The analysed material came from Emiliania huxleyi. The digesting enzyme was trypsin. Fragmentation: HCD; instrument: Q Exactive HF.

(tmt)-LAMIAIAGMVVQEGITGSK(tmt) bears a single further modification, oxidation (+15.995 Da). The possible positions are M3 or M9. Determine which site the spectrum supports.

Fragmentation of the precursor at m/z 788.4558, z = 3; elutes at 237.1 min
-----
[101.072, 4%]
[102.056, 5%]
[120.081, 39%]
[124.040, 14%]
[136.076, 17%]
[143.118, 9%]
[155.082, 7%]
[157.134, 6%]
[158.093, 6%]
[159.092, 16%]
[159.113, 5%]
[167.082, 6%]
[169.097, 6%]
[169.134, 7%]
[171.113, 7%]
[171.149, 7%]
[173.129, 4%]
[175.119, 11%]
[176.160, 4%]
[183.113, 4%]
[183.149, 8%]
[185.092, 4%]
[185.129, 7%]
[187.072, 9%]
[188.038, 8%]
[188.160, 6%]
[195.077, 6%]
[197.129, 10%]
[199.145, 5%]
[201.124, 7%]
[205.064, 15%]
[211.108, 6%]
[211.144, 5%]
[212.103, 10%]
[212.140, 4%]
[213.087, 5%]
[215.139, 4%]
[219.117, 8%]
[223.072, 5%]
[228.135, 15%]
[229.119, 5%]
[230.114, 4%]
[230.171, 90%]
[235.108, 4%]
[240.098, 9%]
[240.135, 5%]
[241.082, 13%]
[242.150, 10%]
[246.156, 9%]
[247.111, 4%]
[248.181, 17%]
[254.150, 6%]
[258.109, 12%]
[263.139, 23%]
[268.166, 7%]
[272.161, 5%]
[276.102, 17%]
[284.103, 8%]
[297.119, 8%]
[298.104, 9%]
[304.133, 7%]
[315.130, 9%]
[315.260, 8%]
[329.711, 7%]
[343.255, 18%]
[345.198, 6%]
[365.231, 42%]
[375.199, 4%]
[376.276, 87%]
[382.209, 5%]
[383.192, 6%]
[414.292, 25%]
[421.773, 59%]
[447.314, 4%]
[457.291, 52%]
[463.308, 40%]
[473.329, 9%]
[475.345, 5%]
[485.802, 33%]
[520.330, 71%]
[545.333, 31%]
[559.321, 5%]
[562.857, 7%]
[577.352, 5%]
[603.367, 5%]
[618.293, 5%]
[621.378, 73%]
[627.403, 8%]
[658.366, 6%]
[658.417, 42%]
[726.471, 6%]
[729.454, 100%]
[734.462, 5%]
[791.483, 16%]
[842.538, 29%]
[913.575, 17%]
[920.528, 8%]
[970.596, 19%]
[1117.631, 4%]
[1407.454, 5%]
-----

Localized to M9: (tmt)-LAMIAIAGM(ox)VVQEGITGSK(tmt). Fits M9, not M3: b3 at 545.333, b4 at 658.417 and b5 at 729.454.

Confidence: 99%
Fragment annotation: 729.454 b5 | 230.171 cleaved tag | 376.276 y1 | 621.378 y4 | 520.330 y3 | 658.417 b4 | 463.308 y2 | 545.333 b3 | 842.538 b6 | 414.292 b2 | 970.596 b8 | 343.255 b1 | 276.102 int. AGM(ox) | 913.575 b7 | 791.483 y6 | 205.064 int. GM(ox) | 228.135 int. VQ | 258.109 int. QE | 242.150 int. IAG | 197.129 int. IT-H2O | 187.072 int. EG | 143.118 int. GI-CO | 315.130 int. QEG | 240.098 int. QE-H2O | 920.528 y7 | 219.117 int. M(ox)V-CO | 297.119 int. QEG-H2O | 315.260 a1 | 171.113 int. GI | 304.133 int. GM(ox)V | 185.129 int. IA | 171.149 int. VV-CO | 254.150 int. GIT-H2O | 157.134 int. IA-CO | 272.161 int. GIT | 102.056 Imm-E | 734.462 y5 | 603.367 y4-H2O | 199.145 int. VV | 215.139 int. IT | 101.072 Imm-Q | 230.114 int. QE-CO | 247.111 int. M(ox)V | 1117.631 b9